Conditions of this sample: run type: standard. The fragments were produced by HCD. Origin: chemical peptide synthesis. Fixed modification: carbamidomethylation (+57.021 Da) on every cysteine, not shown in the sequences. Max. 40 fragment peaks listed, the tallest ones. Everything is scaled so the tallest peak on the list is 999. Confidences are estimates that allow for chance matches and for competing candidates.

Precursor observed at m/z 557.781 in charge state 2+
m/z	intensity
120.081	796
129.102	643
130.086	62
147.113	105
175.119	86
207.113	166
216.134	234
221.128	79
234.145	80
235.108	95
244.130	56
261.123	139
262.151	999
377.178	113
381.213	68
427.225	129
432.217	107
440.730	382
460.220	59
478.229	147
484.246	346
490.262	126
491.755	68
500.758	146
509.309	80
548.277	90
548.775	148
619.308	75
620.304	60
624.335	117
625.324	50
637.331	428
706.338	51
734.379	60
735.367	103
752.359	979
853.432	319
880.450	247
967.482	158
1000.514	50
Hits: {"FSKDFLDSR": "very strong, 99%"}
Modified residues: none
Intensity explained: 70%
Cleavages seen: 8 of 8
Order not fixed by the main ion series: none
Peak identities:
| m/z | ion |
|---|---|
| 120.08 | immonium F |
| 175.12 | y1 |
| 207.11 | a2 |
| 216.13 | int. SK |
| 235.11 | b2 |
| 244.13 | int. KD |
| 262.15 | y2 |
| 377.18 | y3 |
| 432.22 | y7-NH3^2 |
| 440.73 | y7^2 |
| 460.22 | b4-H2O |
| 478.23 | b4 |
| 484.25 | y8^2 |
| 490.26 | y4 |
| 548.78 | precursor-H2O^2 |
| 620.30 | y5-NH3 |
| 637.33 | y5 |
| 752.36 | y6 |
| 880.45 | y7 |
| 967.48 | y8 |